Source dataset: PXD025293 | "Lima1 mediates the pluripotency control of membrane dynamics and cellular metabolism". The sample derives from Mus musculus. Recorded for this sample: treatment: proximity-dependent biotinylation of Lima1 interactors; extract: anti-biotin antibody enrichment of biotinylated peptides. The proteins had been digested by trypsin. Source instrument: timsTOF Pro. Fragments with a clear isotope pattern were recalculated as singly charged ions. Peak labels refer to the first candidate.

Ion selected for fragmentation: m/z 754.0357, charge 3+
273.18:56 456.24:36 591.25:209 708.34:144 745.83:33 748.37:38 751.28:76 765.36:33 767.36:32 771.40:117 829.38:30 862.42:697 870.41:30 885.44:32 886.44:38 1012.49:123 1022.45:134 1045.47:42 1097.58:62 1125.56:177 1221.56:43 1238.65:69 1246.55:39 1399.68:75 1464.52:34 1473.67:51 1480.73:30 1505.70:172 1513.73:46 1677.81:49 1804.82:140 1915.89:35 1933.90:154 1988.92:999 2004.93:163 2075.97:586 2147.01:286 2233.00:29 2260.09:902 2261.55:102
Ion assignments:
- 591.25: internal PGPSHD
- 708.34: y6
- 748.37: b13²⁺
- 765.36: y7
- 862.42: y8
- 1012.49: b9
- 1022.45: y9
- 1125.56: b10
- 1238.65: b11
- 1513.73: y13
- 1915.89: y16-H2O
- 1933.90: y16
- 1988.92: b18
- 2004.93: y17
- 2075.97: y18
- 2147.01: y19
- 2260.09: precursor
Candidate: LAAAEQYHQILC(cam)PGPSHDPR
Estimated confidence: 99%
Formula: C98H150N30O30S
Calculated monoisotopic mass: 2259.0855 Da
Mass error: -0.1 ppm
Matched intensity: 78%
Backbone bonds with an ion: 12 of 19
Precursor neutral mass: 2259.085 Da
Residues the ladder does not order: E5-Y7, H8-Q9, P15-D18, P19-R20